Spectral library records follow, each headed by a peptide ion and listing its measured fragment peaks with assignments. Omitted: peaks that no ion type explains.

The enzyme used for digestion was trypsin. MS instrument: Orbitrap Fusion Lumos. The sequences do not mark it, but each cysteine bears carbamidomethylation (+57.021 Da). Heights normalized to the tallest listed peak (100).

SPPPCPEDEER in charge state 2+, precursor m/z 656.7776
133.043=2% <C(cam) immonium>
157.097=19% <a2>
167.081=1% <b2-H2O>
175.119=7% <y1>
185.092=11% <b2>
195.113=2% <int. PP>
199.108=1% <int. PE-CO>
227.103=1% <int. PE>
230.096=2% <int. PC-CO>
258.091=3% <int. PC>
264.135=2% <b3-H2O>
282.146=4% <b3>
304.163=3% <y2>
355.146=3% <int. PPC>
387.664=2% <y6 2+>
433.205=5% <y3>
467.683=2% <y7 2+>
548.232=3% <y4>
613.260=3% <y10 2+>
774.326=19% <y6>
934.360=6% <y7>
1031.411=48% <y8>
1111.447=2% <y9-NH3>
1128.464=100% <y9>
Match probability: 0.99